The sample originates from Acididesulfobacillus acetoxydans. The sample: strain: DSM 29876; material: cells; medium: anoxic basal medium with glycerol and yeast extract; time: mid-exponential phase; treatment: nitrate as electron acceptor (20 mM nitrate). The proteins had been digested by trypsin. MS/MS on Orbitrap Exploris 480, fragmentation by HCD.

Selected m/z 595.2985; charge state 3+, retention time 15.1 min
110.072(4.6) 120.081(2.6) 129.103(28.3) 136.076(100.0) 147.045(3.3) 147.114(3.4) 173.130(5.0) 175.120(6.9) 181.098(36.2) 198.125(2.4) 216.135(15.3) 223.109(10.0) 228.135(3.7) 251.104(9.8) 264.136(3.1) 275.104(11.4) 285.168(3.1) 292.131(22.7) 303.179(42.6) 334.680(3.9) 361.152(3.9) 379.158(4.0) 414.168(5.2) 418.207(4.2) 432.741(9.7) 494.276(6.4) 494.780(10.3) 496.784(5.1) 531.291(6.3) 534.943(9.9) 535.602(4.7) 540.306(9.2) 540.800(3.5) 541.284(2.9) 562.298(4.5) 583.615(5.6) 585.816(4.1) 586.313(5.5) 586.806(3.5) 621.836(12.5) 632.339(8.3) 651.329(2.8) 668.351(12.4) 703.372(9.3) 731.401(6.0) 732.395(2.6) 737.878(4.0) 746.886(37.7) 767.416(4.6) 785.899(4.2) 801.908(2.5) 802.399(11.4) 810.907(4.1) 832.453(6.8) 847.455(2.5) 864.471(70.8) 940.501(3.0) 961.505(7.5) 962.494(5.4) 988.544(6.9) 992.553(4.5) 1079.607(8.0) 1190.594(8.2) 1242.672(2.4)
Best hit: YQSYYSKPVHLDQR (0.99)
PTMs: none
Mass error: +2.7 ppm
Backbone bonds with an ion: 13 of 13
Protein: Peptidase M29 aminopeptidase II (DEACI_1959, A0A8S0W925)
Order not shown by the fragments: none
Ion assignments:
110.072(4.6) [imm H] 120.081(2.6) [?] 129.103(28.3) [?] 136.076(100.0) [imm Y] 147.045(3.3) [?] 147.114(3.4) [?] 173.130(5.0) [?] 175.120(6.9) [y1] 181.098(36.2) [?] 198.125(2.4) [SK-H2O internal] 216.135(15.3) [SK internal] 223.109(10.0) [SY-CO internal] 228.135(3.7) [?] 251.104(9.8) [SY internal] 264.136(3.1) [a2] 275.104(11.4) [b2-NH3] 285.168(3.1) [y2-H2O] 292.131(22.7) [b2] 303.179(42.6) [y2] 334.680(3.9) [y5^2+] 361.152(3.9) [b3-H2O] 379.158(4.0) [b3] 414.168(5.2) [SYY internal] 418.207(4.2) [y3] 432.741(9.7) [y7^2+] 494.276(6.4) [?] 494.780(10.3) [?] 496.784(5.1) [y8^2+] 531.291(6.3) [y4] 534.943(9.9) [?] 535.602(4.7) [?] 540.306(9.2) [y9^2+] 540.800(3.5) [?] 541.284(2.9) [?] 562.298(4.5) [PVHLD internal] 583.615(5.6) [?] 585.816(4.1) [?] 586.313(5.5) [?] 586.806(3.5) [?] 621.836(12.5) [y10^2+] 632.339(8.3) [?] 651.329(2.8) [y5-NH3] 668.351(12.4) [y5] 703.372(9.3) [y11^2+] 731.401(6.0) [?] 732.395(2.6) [?] 737.878(4.0) [y12-H2O^2+] 746.886(37.7) [y12^2+] 767.416(4.6) [y6] 785.899(4.2) [?] 801.908(2.5) [y13-H2O^2+] 802.399(11.4) [y13-NH3^2+] 810.907(4.1) [y13^2+] 832.453(6.8) [?] 847.455(2.5) [y7-NH3] 864.471(70.8) [y7] 940.501(3.0) [?] 961.505(7.5) [?] 962.494(5.4) [?] 988.544(6.9) [?] 992.553(4.5) [?] 1079.607(8.0) [y9] 1190.594(8.2) [?] 1242.672(2.4) [y10]